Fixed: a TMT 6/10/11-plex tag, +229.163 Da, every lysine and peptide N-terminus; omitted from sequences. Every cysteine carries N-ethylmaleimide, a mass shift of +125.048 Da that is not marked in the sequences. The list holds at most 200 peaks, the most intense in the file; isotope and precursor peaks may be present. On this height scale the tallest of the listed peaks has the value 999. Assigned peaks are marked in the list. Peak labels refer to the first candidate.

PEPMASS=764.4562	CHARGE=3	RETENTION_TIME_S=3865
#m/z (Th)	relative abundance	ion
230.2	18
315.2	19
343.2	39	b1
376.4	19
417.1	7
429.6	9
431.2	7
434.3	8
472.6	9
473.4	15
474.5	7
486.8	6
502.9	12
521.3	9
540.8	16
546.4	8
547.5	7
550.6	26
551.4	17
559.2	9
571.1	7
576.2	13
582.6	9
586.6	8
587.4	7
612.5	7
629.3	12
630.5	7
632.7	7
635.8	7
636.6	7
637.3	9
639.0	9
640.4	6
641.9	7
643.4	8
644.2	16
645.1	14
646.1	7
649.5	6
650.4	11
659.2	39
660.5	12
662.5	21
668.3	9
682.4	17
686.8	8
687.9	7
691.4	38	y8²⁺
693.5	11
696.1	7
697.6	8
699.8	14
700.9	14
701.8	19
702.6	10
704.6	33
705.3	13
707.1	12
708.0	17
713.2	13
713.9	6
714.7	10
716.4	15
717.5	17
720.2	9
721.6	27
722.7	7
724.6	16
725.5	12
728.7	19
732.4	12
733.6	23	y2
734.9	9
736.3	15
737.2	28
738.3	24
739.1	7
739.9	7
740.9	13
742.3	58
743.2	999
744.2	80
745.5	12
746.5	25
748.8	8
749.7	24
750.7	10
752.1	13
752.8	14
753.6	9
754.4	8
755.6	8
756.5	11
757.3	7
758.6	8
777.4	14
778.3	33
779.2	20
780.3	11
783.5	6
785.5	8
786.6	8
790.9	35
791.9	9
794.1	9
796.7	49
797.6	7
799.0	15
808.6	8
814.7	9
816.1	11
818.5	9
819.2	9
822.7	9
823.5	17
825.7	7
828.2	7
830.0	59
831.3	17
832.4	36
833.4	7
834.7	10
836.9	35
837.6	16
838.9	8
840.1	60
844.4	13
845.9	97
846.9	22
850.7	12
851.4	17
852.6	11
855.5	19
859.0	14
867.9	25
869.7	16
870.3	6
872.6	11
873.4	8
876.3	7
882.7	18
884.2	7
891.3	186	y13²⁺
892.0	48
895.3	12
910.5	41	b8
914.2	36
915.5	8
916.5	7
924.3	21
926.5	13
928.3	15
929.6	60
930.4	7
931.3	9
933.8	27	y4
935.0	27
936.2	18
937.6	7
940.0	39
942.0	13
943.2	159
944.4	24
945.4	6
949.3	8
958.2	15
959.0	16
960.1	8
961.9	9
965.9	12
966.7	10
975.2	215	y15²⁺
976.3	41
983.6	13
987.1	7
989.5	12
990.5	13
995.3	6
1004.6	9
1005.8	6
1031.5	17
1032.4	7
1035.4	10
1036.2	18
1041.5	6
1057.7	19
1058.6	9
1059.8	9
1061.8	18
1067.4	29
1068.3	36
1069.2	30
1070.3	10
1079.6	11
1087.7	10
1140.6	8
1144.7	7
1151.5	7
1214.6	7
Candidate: LPAAGVGDMVM(ox)ATVKK (confidence 60%); else LPAAGVGDM(ox)VMATVKK (confidence 40%)
These differ only in where the modification sits.
Source protein: Large ribosomal subunit protein uL14 (Rpl23, P62830); Residues: 52-67; Observed mass: 2290.347 Da

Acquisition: Sampled organism(s): Mus musculus. Cleavage enzyme: trypsin. The fragmentation method was CID, and the measurements were made on LTQ Orbitrap Velos. Fragment masses are of low resolution, good to about 0.5 m/z.